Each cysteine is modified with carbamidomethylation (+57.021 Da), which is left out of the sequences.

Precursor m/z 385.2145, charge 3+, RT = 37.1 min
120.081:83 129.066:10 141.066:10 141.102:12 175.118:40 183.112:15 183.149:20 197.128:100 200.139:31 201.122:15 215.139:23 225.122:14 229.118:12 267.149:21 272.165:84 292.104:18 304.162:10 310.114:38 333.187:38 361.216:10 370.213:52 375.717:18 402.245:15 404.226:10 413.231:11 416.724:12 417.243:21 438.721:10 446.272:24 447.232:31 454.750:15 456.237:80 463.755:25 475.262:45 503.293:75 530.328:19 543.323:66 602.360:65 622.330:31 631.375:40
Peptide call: NITGHTLLER
Assignment confidence: secure
Modified residues: none
Formula: C49H84N16O16
Calculated monoisotopic mass: 1152.6251 Da
Source protein: Malonate--CoA ligase ACSF3, mitochondrial (ACSF3, Q4G176)
Protein positions: 345-354
Precursor neutral mass: 1152.622 Da
Fragment annotation: 175.118: y1; 304.162: y2; 417.243: y3; 530.328: y4; 631.375: y5; 413.231: y7²⁺; 463.755: y8²⁺; 375.717: y6-H2O²⁺; 404.226: y7-H2O²⁺; 454.750: y8-H2O²⁺; 200.139: a2

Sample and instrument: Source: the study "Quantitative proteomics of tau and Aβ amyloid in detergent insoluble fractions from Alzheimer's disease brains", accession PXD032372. Sampled organism(s): Homo sapiens. Sample details: material: frontal cortex; clinical group: Alzheimer's disease. Cleaved with trypsin. These are HCD spectra acquired on Orbitrap Eclipse.